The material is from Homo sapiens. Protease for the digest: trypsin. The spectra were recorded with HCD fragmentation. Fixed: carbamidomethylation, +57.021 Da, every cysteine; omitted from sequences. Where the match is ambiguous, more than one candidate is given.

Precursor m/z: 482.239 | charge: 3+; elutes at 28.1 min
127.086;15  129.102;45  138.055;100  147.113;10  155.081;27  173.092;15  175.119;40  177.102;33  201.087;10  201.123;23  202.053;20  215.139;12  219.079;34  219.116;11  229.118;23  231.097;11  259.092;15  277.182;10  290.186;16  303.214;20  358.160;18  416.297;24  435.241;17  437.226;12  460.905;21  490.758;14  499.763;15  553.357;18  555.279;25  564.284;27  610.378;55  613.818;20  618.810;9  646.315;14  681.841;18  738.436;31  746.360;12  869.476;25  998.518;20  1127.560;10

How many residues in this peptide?
12 residues in total.

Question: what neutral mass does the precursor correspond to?
A neutral mass of 1443.695 Da follows from (m/z − 1.00728) × 3.

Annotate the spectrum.
175.119: y1
303.214: y2
416.297: y3
553.357: y4
277.182: y4²⁺
610.378: y5
738.436: y6
869.476: y7
435.241: y7²⁺
998.518: y8
499.763: y8²⁺
1127.560: y9
564.284: y9²⁺
613.818: y10²⁺
219.079: b2
490.758: y8-H2O²⁺
555.279: y9-H2O²⁺
155.081: b2-CH4SO
460.905: p-CH4SO³⁺
201.123: internal VE-CO
229.118: internal VE
231.097: internal EE-CO
259.092: internal EE
358.160: internal VEE

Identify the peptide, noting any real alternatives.
AM(+15.99)VEEMQGHLKR [secure]

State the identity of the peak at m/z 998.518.
Assignment for m/z 998.518: y8, i.e. the last 8 residues (EMQGHLKR), charge 1+.

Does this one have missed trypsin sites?
1 missed: after K11.

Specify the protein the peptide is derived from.
Transducin beta-like protein 2 (TBL2, Q9Y4P3), residues 407 to 418.

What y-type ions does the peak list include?
y1, y2, y3, y4, y5, y6, y7, y8, y9 and y10.